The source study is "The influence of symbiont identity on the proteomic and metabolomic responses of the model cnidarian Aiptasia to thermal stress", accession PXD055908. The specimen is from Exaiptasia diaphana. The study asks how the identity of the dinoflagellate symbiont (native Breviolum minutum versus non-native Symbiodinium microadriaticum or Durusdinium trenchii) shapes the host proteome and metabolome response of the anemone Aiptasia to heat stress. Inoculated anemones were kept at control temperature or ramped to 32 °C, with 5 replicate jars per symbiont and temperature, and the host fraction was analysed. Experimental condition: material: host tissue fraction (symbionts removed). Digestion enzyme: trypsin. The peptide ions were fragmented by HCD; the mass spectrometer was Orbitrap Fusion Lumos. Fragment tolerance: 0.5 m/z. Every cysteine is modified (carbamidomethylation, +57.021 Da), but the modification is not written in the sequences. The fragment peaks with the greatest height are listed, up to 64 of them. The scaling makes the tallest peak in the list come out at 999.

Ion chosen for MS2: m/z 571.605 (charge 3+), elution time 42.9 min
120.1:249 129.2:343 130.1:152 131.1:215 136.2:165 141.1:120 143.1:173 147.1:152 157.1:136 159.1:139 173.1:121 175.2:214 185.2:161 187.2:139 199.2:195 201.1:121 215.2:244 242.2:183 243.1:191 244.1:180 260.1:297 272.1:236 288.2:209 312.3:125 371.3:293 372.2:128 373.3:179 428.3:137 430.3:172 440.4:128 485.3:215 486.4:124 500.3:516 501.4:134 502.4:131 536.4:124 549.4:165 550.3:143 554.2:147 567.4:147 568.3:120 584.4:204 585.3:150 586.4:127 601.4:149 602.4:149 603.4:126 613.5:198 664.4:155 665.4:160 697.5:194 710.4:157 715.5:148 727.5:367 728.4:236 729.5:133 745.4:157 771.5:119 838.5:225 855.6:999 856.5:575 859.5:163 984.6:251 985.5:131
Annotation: 175.2 (y1), 272.1 (y2), 371.3 (y3), 500.3 (y4), 613.5 (y5), 727.5 (y6), 855.6 (y7), 428.3 (y7 2+), 173.1 (b2), 373.3 (b7 2+), 157.1 (y1-H2O), 710.4 (y6-NH3), 838.5 (y7-NH3), 242.2 (a3), 501.4 (y4 isotope), 856.5 (y7 isotope)
Candidates, best first:
1) DGPSNNCIQNLEVPR (prob. 99%)
Modifications: only the fixed ones
Calculated mass: 1711.7948 Da
Share of listed intensity explained: 37%
Cleavages seen: 9 of 14
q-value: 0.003
Protein: VWFA domain-containing protein (A0A913XZF9)
Taxon: Exaiptasia diaphana
Residues the ladder does not order: D1-G2, P3-C7